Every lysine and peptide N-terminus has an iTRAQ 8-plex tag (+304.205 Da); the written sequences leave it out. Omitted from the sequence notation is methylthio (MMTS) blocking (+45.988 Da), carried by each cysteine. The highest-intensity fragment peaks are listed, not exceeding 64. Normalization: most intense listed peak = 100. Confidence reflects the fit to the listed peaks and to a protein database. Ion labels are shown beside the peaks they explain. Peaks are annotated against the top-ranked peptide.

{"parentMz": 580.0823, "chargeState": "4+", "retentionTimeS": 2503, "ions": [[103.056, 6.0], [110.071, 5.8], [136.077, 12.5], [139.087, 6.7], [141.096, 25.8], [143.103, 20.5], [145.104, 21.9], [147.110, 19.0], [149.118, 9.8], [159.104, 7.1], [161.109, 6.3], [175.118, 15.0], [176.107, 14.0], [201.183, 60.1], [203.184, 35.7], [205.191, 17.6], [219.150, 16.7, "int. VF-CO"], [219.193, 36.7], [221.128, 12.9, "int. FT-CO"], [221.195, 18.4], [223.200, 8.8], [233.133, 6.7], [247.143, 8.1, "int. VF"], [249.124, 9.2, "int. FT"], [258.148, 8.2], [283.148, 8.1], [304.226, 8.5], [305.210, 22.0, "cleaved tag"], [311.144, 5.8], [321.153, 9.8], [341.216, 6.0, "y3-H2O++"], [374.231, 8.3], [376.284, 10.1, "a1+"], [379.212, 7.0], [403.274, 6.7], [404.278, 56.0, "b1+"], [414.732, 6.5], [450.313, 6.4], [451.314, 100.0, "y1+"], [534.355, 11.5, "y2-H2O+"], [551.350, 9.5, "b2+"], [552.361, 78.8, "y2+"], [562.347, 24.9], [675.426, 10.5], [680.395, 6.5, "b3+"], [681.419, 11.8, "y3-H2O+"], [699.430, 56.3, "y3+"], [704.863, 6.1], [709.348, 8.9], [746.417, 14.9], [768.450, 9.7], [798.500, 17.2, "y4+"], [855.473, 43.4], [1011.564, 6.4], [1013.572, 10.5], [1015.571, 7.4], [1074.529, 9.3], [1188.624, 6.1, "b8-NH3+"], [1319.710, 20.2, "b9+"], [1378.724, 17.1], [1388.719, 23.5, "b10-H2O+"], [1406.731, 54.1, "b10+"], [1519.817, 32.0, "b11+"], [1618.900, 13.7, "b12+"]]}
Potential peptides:
1) VFEGNRPTNSIVFTK | 0.99
Calculated mass: 2316.3051 Da; Precursor error: -2.2 ppm; Explained intensity: 49%; Cleavages seen: 9 of 14; From protein: Glucose-6-phosphate isomerase (GPI, P06744); Position in protein: 467-481; Organism: Homo sapiens; Precursor neutral mass: 2316.300 Da; Order not shown by the fragments: G4-N9

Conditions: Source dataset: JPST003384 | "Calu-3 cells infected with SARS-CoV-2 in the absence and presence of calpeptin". Taxonomy: Homo sapiens. Cleavage enzyme: trypsin. Acquisition was done on TripleTOF 5600.